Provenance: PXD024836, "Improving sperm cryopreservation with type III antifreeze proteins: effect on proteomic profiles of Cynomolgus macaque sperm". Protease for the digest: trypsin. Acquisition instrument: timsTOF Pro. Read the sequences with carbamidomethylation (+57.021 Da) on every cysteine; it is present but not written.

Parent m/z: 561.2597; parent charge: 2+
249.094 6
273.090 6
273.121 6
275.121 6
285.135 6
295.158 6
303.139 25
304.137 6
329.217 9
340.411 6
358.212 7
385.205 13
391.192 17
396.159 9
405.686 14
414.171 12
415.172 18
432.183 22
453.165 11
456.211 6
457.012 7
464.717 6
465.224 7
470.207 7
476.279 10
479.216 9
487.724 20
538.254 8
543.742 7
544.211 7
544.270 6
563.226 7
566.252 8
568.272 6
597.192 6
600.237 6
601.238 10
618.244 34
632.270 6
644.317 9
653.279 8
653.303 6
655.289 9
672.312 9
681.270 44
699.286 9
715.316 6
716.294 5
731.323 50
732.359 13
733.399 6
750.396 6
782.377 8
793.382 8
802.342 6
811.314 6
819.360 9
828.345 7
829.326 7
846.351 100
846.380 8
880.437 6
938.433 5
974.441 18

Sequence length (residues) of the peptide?
Residue count: 9.

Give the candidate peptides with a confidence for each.
FKDLGEEHF (99%)

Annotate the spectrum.
y7 at 846.351 | y6 at 731.323 | y5 at 618.244 | y2 at 303.139 | y3 at 432.183 | y8^2 at 487.724 | y8 at 974.441 | b3 at 391.192 | y3-H2O at 414.171 | internal-GEEH at 453.165 | y8-NH3^2 at 479.216 | b8-NH3^2 at 470.207 | y7-H2O at 828.345 | b5-NH3 at 544.270 | b7-NH3 at 802.342 | y5-H2O at 600.237 | b8-H2O at 938.433

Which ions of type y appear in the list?
y2, y3, y5, y6, y7 and y8.

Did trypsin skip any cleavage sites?
1, C-terminal to K2.

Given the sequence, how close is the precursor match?
The error is -12.5 ppm, given a calculated m/z of 561.2667.

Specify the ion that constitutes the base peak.
m/z 846.351: y7, the last 7 residues (DLGEEHF), charge 1+.